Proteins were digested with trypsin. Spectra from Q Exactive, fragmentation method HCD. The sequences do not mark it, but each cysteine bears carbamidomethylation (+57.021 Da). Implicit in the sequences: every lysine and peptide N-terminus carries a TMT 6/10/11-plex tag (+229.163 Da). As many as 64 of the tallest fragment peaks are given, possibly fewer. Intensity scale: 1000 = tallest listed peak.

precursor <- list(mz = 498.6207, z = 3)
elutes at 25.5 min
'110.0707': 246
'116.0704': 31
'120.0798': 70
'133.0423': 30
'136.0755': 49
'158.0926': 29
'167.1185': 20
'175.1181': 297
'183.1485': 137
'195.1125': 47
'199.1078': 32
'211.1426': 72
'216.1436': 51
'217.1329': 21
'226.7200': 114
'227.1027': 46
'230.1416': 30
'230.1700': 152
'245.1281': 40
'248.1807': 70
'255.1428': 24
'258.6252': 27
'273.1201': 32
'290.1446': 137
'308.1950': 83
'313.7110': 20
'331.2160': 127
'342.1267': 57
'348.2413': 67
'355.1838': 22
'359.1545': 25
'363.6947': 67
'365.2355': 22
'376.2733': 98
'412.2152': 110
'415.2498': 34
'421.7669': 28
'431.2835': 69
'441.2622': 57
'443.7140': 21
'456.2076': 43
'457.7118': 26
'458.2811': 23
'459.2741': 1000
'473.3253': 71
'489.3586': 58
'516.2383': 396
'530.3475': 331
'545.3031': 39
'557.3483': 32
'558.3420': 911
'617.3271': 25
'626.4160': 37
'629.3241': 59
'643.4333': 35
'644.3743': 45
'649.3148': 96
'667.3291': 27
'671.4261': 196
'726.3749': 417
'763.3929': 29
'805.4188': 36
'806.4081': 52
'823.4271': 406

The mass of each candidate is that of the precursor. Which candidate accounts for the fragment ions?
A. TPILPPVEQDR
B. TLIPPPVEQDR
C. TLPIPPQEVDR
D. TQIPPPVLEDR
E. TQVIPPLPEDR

Candidate E, TQVIPPLPEDR. b and y ions matched: 3 for A, 3 for B, 4 for C, 4 for D and 13 for E.

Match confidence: 99%
Fragment ions: {"y1+": 175.1181, "y2+": 290.1446, "y4+": 516.2383, "y4++": 258.6252, "y5+": 629.3241, "y6+": 726.3749, "y6++": 363.6947, "y7+": 823.4271, "y7++": 412.2152, "b1+": 331.2160, "b2+": 459.2741, "b3+": 558.3420, "b4+": 671.4261, "y1-NH3+": 158.0926, "y2-NH3+": 273.1201, "y7-H2O+": 805.4188, "y7-NH3+": 806.4081, "b2-H2O+": 441.2622, "a2+": 431.2835, "a3+": 530.3475, "a4+": 643.4333, "internal PP-CO": 167.1185, "internal IP-CO": 183.1485, "internal PP": 195.1125, "internal PE-CO": 199.1078, "internal IP": 211.1426, "internal PE": 227.1027, "internal IPP": 308.1950, "internal PED": 342.1267, "internal PPLPED": 649.3148, "tag ion": 230.1700}